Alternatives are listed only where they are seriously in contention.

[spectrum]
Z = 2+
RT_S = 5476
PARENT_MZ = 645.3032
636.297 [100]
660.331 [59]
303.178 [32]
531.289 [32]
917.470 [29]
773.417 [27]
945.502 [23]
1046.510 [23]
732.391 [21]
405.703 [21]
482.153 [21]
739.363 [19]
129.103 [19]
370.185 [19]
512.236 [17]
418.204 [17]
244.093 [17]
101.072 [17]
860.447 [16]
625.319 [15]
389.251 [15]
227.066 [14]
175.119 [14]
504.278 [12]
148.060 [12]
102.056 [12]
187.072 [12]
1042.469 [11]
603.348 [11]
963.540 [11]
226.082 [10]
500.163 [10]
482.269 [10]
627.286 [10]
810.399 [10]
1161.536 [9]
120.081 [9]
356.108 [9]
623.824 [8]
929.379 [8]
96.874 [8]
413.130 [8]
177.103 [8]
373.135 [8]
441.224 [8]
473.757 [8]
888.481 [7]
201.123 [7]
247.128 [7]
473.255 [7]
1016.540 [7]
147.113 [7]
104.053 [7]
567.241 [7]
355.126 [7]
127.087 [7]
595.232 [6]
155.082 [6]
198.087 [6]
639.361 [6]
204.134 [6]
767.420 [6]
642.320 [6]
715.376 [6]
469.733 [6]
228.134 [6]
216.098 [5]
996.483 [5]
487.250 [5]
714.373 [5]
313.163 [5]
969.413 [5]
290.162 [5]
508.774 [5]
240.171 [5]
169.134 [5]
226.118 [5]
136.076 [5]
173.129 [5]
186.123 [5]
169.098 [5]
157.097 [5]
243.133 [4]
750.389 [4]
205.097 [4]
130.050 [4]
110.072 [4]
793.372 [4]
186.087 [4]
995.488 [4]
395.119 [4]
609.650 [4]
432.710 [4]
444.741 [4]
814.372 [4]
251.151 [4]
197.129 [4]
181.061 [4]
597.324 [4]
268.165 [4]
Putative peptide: QDEGSIELDGAR
Confidence: confident
Also possible: none in contention
Modifications: none; Elemental formula: C51H84N16O23; Matched intensity: 47%; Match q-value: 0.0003; Measured neutral mass: 1288.592 Da
Matched peaks: 636.30 is precursor-18^2+ | 660.33 is y6 | 303.18 is y3 | 531.29 is y5 | 917.47 is y9 | 773.42 is y7 | 1046.51 is y10 | 418.20 is y4 | 244.09 is b2 | 101.07 is a1 | 860.45 is y8 | 227.07 is b2-17 | 175.12 is y1 | 102.06 is imm(E) | 187.07 is EG internal | 226.08 is b2-18 | 500.16 is b5-17 | 1161.54 is y11 | 356.11 is b3-17 | 413.13 is b4-17 | 373.14 is b3 | 201.12 is SI internal | 355.13 is b3-18 | 642.32 is y6-18 | 216.10 is a2 | 969.41 is b9-18 | 173.13 is SI-28 internal | 243.13 is IE internal

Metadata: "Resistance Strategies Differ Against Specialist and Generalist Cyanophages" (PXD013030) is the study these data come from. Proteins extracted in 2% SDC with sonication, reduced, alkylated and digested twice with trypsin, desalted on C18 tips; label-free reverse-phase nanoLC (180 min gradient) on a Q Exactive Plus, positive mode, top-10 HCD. The sample: organism: Synechococcus; treatment: cyanophage infection. Proteins were cut into peptides with trypsin. Which fragmentation method? HCD.